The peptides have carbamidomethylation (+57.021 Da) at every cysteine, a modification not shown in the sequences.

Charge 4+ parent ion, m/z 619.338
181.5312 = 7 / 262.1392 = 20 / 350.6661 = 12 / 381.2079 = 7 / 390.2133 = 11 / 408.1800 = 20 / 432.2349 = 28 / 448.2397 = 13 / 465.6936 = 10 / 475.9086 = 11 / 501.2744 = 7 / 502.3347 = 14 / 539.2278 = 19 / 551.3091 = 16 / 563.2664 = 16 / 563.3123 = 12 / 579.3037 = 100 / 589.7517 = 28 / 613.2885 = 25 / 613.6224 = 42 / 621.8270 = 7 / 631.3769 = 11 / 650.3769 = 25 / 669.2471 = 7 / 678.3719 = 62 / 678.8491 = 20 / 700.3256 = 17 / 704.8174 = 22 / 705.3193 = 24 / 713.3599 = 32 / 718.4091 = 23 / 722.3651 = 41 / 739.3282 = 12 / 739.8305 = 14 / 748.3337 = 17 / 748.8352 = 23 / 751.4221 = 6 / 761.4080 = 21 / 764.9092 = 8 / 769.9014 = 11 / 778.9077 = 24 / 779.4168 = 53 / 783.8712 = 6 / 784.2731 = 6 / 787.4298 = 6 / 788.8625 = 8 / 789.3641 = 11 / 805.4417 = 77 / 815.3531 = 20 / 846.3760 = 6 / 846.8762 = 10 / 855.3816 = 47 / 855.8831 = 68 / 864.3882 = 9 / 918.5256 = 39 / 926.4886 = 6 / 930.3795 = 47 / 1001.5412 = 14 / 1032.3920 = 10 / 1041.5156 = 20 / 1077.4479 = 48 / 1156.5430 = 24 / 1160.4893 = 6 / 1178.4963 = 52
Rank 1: APEKPLHEVPSGNSLLSSETILR
Posterior probability: 0.90
PTMs: none; Elemental formula: C108H180N30O36; Share of listed intensity explained: 24%; Bond coverage: 9 of 22; Organism: Homo sapiens; Measured neutral mass: 2473.323 Da; Order not shown by the fragments: A1-V9, P10-G12, T20-R23
Annotation: {"501.2744": "b9²⁺", "502.3347": "y4", "551.3091": "y10-NH3²⁺", "621.8270": "b12²⁺", "631.3769": "y5", "678.8491": "b13²⁺", "713.3599": "b14-H2O²⁺", "718.4091": "y6", "722.3651": "b14²⁺", "769.9014": "b15-H2O²⁺", "778.9077": "b15²⁺", "787.4298": "y7-H2O", "805.4417": "y7", "918.5256": "y8", "1001.5412": "b9"}
Probably mixed in: RGFAFVTFDDHDSVDK/3 at m/z 619.29, with y2 262.1392, b4 432.2349, y4 448.2397, y5 563.2664, b5 579.3037, b6 678.3719, y6 700.3256, b7 779.4168, y7 815.3531, b8 926.4886, y8 930.3795, b9 1041.5156, y9 1077.4479, b10 1156.5430, y10 1178.4963

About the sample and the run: Derived from Homo sapiens. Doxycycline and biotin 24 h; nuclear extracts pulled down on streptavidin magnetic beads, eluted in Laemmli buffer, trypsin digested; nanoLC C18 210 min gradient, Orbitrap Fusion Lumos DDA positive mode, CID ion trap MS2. The sample: strain: JVM2; material: nuclear protein extract; genotype: BioID2 only (control); treatment: doxycycline 0.1 ug/mL and biotin 50 uM; time: 24 h; extract: streptavidin pull-down of biotinylated proteins. Digest: trypsin. Tandem mass spectra were obtained on Orbitrap Fusion Lumos by means of HCD fragmentation.